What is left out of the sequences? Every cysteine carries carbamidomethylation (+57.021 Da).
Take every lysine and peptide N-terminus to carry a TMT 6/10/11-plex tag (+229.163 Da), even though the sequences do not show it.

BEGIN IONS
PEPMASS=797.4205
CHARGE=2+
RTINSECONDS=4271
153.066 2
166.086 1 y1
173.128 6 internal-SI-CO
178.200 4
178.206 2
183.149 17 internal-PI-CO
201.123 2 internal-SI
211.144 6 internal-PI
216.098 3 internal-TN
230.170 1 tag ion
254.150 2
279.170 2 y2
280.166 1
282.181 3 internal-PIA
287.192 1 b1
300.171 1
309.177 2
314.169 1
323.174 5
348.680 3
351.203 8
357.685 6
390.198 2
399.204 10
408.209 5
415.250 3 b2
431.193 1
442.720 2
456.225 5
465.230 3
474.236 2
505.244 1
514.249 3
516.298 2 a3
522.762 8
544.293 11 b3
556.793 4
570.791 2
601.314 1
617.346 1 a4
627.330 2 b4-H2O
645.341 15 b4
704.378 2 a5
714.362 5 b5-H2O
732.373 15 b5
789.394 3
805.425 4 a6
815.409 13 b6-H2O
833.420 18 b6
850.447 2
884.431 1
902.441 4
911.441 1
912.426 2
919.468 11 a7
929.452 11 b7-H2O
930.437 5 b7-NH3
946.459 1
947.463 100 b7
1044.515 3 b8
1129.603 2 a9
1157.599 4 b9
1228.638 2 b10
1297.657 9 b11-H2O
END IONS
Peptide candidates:
  GQETSTNPIASIF [99%]
Mods: only the fixed ones
Elemental formula: C67[13C]4H113N16[15N]O24
Bond coverage: 12 of 12
Species: Mus musculus
Measured neutral mass: 1592.826 Da
Stretches of unproven order: none

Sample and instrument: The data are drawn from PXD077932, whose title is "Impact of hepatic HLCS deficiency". Sampled organism(s): Mus musculus. Recorded for this sample: run type: fraction series; material: liver; genotype: Hlcs floxed; time: 24 h fasted; tmt mix: eGFP-injected control and iCre-injected Hlcs liver knockout; fraction: 13. Digested with trypsin. Fragmentation by HCD; spectra measured on Orbitrap Fusion Lumos.